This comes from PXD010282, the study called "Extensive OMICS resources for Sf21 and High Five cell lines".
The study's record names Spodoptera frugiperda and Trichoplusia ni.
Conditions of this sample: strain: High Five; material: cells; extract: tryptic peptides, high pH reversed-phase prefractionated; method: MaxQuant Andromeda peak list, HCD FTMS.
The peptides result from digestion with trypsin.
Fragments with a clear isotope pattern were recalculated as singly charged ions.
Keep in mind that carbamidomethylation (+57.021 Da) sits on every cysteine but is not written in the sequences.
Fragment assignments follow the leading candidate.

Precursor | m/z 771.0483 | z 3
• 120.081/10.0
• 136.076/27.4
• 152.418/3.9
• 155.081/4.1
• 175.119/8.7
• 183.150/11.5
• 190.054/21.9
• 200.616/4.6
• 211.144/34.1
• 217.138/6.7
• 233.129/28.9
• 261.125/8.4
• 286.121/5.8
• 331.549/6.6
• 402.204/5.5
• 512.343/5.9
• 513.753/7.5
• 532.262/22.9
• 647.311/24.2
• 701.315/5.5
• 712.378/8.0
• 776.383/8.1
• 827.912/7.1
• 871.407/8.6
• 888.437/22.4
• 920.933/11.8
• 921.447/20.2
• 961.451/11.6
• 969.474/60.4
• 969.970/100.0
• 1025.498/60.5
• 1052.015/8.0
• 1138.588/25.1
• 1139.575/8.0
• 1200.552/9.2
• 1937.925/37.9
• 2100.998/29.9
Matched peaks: 175.119 is y1+ +R | 532.262 is y4+ +HGY | 888.437 is y7+ +QVE | 1025.498 is y8+ +H | 1138.588 is y9+ +L | 920.933 is y16++ | 1937.925 is y17+ +P | 969.474 is y17++ | 2100.998 is y18+ +Y | 211.144 is b2+ +IP | 776.383 is b14++ | 871.407 is y7-NH3+ | 183.150 is a2+ | 155.081 is internal PG | 233.129 is internal PY-CO | 261.125 is internal PY | 286.121 is internal PGM | 136.076 is immonium Y | 969.970 is y17++ M+1
Call: IPYPGMTNAEVLHQVEHGYR (0.90)
Modifications: none
Share of listed intensity explained: 75%
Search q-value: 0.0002
Order taken from the database: I1-P2, G5-V11, V15-E16, H17-Y19